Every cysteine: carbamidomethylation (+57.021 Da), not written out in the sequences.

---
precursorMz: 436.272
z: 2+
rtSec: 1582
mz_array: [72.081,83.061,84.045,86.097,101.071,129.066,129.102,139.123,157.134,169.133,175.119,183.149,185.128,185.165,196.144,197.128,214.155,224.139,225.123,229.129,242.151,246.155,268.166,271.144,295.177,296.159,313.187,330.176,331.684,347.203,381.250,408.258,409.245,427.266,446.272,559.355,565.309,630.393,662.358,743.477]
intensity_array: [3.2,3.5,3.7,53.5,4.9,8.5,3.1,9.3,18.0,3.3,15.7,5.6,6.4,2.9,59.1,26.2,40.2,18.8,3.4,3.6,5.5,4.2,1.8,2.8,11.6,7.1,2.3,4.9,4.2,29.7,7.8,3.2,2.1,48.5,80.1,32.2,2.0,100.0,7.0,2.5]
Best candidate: QIAIVTAR
P(correct): 99%
Could also be: nothing close
Chemical formula: C38H70N12O11
Calculated monoisotopic mass: 870.5287 Da
Explained intensity: 77%
Backbone bonds with an ion: 7 of 7
Protein match: RSC complex subunit Rsc7 (SMACR_02795, A0A8S9A1W3)
Organism: Sordaria macrospora
Observed mass: 870.529 Da
Stretches of unproven order: none
Labelled peaks: 630.393 -> y6; 446.272 -> y4; 86.097 -> immonium L/I; 427.266 -> p-18^2; 214.155 -> a2; 559.355 -> y5; 347.203 -> y3; 224.139 -> b2-18; 157.134 -> internal IA-28; 175.119 -> y1; 295.177 -> b3-18; 296.159 -> b3-17; 185.128 -> internal IA; 242.151 -> b2; 101.071 -> a1; 330.176 -> y3-17; 246.155 -> y2; 84.045 -> immonium Q-17; 229.129 -> y2-17; 225.123 -> b2-17; 408.258 -> b4-18; 72.081 -> immonium V; 743.477 -> y7; 313.187 -> b3; 409.245 -> b4-17

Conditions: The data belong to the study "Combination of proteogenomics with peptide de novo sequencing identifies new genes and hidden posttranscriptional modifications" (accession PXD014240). Origin (species): Sordaria macrospora. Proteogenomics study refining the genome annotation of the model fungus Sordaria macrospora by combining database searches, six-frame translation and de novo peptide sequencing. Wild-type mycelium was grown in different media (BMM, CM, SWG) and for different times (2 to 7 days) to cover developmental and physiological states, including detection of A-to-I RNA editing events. Experimental condition: strain: R19027 (wild type); genotype: wild type; genome: PRJNA391581; material: mycelium; time: 7 days; medium: BMM liquid medium; method: trypsin digestion, pH 8. Proteins were proteolysed with trypsin.